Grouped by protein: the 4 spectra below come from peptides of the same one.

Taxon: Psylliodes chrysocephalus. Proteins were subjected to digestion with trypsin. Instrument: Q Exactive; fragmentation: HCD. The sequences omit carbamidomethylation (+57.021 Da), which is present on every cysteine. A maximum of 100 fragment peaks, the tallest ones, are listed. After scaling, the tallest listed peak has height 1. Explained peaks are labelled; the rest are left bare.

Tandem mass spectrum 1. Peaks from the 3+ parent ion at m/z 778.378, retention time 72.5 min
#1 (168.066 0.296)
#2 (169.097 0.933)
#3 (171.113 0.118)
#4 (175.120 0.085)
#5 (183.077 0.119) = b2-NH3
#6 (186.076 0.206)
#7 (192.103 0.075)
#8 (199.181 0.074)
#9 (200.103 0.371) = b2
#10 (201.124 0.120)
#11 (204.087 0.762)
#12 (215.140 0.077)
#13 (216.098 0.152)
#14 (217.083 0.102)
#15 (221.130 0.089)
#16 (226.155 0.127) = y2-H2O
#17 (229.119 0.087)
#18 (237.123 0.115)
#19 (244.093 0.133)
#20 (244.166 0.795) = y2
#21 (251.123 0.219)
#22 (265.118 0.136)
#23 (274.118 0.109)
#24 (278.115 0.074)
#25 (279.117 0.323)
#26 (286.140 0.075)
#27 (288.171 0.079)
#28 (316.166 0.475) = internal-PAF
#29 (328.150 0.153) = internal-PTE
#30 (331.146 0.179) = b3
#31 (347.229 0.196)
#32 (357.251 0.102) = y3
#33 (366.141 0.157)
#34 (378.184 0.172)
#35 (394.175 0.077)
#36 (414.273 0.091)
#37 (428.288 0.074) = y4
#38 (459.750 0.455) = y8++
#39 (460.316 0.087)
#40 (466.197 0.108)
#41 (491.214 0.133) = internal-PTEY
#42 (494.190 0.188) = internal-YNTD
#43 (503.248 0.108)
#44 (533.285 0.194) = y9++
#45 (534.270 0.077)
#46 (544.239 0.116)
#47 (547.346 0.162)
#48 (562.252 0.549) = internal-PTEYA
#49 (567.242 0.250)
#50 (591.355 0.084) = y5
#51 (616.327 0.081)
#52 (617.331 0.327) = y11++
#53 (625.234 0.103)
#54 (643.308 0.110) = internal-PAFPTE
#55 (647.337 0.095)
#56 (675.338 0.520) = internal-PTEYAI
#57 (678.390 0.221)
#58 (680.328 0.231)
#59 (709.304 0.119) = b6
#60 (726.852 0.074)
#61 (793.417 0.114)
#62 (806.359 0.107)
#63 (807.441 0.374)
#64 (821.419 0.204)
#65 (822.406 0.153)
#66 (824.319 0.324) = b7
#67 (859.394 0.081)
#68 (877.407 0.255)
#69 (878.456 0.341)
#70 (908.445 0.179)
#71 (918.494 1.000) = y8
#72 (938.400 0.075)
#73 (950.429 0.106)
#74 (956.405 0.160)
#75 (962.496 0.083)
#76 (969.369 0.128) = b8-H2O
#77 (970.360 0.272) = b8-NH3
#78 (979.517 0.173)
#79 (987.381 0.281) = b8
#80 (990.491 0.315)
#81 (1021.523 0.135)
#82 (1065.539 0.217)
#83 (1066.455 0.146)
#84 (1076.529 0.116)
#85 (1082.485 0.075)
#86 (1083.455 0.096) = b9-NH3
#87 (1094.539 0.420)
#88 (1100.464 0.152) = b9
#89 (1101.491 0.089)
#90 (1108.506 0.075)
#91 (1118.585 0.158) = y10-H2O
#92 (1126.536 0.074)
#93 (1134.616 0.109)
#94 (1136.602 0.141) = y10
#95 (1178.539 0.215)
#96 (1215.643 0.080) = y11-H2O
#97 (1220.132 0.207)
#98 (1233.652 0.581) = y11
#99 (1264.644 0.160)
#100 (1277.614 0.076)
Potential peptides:
* AQMYNTDYIPAFPTEYAIPK	99%

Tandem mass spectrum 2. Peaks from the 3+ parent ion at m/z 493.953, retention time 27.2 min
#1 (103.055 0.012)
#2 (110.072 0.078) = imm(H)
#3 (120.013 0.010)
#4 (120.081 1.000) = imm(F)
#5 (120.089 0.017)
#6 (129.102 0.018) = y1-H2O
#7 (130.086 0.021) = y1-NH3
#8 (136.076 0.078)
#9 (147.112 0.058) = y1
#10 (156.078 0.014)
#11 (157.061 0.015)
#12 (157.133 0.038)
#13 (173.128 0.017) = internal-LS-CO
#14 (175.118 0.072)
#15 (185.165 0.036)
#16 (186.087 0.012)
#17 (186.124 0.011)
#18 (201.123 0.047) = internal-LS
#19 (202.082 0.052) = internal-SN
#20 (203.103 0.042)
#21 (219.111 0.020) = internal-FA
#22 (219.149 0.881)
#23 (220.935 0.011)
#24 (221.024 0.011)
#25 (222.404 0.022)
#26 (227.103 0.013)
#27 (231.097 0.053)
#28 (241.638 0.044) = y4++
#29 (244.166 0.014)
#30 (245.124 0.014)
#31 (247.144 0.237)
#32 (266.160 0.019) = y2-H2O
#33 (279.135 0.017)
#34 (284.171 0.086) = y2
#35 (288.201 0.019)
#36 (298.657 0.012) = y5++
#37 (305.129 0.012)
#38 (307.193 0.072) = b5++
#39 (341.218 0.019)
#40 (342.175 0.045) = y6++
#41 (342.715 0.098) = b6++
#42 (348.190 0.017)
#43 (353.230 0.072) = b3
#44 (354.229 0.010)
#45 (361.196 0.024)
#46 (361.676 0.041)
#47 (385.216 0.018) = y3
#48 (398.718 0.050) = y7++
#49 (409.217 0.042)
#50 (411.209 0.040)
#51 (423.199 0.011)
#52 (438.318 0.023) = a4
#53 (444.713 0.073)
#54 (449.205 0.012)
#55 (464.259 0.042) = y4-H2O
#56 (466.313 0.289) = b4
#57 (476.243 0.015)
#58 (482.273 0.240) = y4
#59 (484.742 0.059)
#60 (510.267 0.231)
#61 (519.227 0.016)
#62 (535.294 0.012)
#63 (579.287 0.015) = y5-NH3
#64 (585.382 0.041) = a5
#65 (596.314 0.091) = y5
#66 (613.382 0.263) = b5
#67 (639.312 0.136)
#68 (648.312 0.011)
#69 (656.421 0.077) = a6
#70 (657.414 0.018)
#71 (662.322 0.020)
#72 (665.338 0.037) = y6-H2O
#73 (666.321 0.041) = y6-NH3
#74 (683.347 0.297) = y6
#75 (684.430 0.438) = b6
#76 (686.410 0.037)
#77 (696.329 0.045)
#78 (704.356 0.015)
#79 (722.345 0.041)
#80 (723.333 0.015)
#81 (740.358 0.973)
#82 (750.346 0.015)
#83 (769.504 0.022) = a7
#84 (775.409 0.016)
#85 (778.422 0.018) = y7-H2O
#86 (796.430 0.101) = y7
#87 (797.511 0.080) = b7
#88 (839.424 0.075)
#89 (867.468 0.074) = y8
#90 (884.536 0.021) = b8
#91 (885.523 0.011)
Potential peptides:
* RPVIFALSNPTHK	99%

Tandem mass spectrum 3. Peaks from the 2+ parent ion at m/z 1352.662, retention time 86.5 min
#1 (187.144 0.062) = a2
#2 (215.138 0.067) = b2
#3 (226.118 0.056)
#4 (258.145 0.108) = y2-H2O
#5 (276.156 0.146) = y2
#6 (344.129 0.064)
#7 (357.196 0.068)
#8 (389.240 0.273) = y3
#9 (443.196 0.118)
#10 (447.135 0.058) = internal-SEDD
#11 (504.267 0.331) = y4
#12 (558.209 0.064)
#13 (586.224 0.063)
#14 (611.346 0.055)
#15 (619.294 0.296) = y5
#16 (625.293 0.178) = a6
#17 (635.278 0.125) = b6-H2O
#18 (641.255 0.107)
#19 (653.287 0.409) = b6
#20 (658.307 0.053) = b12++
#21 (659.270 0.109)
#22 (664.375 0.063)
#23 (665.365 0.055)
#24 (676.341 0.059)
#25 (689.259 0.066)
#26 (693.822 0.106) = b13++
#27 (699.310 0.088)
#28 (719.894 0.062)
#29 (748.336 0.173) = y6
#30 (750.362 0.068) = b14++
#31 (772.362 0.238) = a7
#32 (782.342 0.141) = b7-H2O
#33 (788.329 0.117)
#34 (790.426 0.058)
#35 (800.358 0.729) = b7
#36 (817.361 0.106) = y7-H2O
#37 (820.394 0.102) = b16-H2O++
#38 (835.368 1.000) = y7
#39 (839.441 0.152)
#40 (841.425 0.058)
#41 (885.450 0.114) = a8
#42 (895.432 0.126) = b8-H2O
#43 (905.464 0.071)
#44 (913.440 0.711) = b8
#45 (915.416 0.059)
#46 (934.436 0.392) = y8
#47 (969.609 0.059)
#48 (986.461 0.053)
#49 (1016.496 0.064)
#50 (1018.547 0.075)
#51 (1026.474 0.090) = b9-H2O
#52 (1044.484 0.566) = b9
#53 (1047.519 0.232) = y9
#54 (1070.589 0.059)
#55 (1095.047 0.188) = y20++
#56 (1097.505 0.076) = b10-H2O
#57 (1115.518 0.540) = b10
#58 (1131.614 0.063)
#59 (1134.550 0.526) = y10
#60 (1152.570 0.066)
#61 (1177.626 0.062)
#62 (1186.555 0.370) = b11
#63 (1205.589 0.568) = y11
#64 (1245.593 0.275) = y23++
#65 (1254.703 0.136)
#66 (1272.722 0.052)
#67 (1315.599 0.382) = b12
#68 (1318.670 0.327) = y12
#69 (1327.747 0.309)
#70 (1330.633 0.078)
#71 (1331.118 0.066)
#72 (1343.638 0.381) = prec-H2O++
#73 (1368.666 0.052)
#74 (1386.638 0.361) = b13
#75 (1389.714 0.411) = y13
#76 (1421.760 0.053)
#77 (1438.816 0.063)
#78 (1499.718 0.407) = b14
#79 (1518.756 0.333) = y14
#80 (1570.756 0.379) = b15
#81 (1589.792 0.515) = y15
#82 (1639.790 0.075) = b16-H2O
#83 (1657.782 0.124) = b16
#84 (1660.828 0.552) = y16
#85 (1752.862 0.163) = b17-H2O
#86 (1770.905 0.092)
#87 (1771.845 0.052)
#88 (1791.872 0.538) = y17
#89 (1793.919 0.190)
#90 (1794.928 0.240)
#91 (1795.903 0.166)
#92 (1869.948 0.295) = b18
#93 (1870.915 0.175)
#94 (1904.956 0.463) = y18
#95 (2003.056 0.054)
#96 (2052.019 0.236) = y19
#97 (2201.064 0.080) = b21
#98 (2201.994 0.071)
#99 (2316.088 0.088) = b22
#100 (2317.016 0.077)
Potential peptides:
* TIGEDHFLMAAEALASLVSEDDLEK	99%

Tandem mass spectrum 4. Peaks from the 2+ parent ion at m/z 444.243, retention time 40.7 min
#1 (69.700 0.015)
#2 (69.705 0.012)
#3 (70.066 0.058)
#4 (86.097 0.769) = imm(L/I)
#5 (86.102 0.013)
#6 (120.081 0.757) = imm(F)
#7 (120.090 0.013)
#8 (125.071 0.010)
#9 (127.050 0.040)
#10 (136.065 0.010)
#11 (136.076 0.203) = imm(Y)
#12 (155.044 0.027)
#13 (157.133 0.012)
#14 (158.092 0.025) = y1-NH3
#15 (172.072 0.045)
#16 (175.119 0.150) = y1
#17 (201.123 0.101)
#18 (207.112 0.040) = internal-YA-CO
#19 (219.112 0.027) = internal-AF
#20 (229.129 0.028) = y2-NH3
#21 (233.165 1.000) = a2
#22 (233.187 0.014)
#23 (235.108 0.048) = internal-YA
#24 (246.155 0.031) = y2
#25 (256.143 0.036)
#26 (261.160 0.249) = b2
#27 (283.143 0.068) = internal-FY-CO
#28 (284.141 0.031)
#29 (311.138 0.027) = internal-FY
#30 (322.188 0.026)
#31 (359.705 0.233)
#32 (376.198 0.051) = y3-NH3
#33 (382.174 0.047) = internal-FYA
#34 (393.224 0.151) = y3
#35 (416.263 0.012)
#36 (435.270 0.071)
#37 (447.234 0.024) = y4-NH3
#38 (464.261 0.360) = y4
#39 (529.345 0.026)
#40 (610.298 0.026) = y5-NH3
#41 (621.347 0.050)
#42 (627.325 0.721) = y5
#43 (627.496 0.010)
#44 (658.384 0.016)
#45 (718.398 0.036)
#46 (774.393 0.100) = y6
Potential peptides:
* LFYAFAR	99%

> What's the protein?
Malic enzyme (PSYICH_LOCUS2304, A0A9P0CJJ4).

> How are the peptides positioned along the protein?
LFYAFAR (155-161), RPVIFALSNPTHK (472-484), TIGEDHFLMAAEALASLVSEDDLEK (543-567), AQMYNTDYIPAFPTEYAIPK (613-632).

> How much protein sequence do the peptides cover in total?
The sequence coverage is 65 of 633 residues, equal to 10%.